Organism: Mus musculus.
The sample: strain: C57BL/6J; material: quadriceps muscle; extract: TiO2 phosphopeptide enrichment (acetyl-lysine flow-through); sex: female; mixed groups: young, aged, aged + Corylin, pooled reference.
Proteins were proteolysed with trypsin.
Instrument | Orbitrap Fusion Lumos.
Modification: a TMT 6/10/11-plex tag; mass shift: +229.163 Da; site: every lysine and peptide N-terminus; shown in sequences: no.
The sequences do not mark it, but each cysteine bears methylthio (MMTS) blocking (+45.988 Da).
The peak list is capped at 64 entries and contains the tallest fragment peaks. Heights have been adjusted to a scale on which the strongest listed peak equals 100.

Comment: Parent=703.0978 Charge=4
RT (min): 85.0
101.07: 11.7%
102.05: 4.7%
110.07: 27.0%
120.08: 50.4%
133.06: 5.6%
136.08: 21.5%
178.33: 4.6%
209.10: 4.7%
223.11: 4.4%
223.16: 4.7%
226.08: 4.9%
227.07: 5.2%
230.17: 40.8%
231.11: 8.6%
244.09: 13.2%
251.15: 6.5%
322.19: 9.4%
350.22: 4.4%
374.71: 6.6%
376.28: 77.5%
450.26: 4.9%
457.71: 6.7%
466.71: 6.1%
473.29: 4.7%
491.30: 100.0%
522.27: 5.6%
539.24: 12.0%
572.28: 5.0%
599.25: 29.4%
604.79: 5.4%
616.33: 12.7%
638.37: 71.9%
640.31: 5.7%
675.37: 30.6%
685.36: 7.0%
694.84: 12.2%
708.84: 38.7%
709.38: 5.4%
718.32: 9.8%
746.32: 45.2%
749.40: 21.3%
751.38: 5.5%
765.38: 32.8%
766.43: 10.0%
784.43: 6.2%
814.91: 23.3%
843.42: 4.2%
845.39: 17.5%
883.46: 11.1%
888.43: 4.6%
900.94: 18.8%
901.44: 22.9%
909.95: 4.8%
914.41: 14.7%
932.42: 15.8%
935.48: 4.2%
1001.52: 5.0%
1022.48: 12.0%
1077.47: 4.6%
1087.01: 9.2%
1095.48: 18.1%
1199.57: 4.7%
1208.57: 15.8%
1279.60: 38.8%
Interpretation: GYCFVSYLAHLVGDQDQFDK
Confidence: 99%
Competing matches: none
Elemental formula: C122[13C]8H191N27[15N]2O36S2; Theoretical neutral mass: 2808.3657 Da; Error: -1.3 ppm; Protein's organism: Mus musculus; Measured neutral mass: 2808.362 Da; Residues whose order the peaks leave open: G1-Y2, Q15-D16
Ion assignments: 376.28 is y1+ +K | 491.30 is y2+ +D | 638.37 is y3+ +F | 766.43 is y4+ +Q | 450.26 is b2+ +GY | 599.25 is b3+ +C | 746.32 is b4+ +F | 845.39 is b5+ +V | 932.42 is b6+ +S | 1095.48 is b7+ +Y | 1208.57 is b8+ +L | 1279.60 is b9+ +A | 708.84 is b10++ +H | 765.38 is b11++ +L | 814.91 is b12++ +V | 843.42 is b13++ +G | 900.94 is b14++ +D | 1022.48 is b16++ +QD | 473.29 is y2-H2O+ | 749.40 is y4-NH3+ | 374.71 is y4-H2O++ | 914.41 is b6-H2O+ | 1077.47 is b7-H2O+ | 718.32 is a4+ | 209.10 is internal-AH | 223.16 is internal-HL-CO | 244.09 is internal-DQ | 251.15 is internal-HL | 322.19 is internal-LAH | 350.22 is internal-HLV | 101.07 is imm. Q | 110.07 is imm. H | 120.08 is imm. F | 136.08 is imm. Y | 230.17 is cleaved tag | 901.44 is b14++ iso1